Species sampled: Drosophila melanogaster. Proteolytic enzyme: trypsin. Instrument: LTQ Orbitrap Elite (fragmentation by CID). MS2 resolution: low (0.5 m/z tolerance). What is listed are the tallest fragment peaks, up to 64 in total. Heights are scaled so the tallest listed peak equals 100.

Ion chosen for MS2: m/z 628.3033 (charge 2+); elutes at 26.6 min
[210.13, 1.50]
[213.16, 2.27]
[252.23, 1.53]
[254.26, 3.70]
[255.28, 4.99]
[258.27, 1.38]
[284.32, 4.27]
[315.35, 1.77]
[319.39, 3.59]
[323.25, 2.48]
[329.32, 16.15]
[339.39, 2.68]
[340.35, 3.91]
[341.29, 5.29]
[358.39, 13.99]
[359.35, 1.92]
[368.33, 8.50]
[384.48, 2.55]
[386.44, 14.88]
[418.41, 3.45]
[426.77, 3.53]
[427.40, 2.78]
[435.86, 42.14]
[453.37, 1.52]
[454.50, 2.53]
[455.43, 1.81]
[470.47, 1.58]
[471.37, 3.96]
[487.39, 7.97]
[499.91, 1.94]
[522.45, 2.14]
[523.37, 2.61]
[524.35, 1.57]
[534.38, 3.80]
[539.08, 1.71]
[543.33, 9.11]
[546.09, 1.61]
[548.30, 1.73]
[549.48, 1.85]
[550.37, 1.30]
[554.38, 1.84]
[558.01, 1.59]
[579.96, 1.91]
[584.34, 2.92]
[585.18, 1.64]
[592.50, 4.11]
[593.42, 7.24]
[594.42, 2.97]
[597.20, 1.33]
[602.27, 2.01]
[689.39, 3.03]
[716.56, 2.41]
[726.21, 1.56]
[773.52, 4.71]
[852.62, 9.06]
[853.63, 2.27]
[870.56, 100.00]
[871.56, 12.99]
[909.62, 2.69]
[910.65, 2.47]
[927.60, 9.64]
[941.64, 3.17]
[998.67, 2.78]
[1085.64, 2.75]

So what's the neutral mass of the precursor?
Take the m/z, subtract 1.00728, multiply what remains by 2, and you get 1254.592 Da.

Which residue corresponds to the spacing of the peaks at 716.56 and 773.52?
A difference of 56.96 is observed; it matches glycine (G), residue mass 57.02.

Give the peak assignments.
{"y3": 329.32, "a5": 358.39, "b5-18": 368.33, "b5": 386.44, "y9(2+)": 435.86, "y10(2+)": 471.37, "y5": 487.39, "b7-18": 522.45, "y12(2+)": 543.33, "y6-18": 584.34, "y7": 716.56, "y8": 773.52, "y9-18": 852.62, "y9-18 13C": 853.63, "y9": 870.56, "y9 13C": 871.56, "b11-18": 909.62, "b11": 927.60, "y10": 941.64, "y11": 998.67, "y12": 1085.64}

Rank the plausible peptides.
GLSGAPGNDGTPGR
Assignment confidence: 0.99

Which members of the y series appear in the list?
y3, y5, y7, y8, y9, y10, y11 and y12.

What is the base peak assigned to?
The peak at m/z 870.56 comes from y9, that is, the last 9 residues (PGNDGTPGR), charge 1+.

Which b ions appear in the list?
b5 and b11.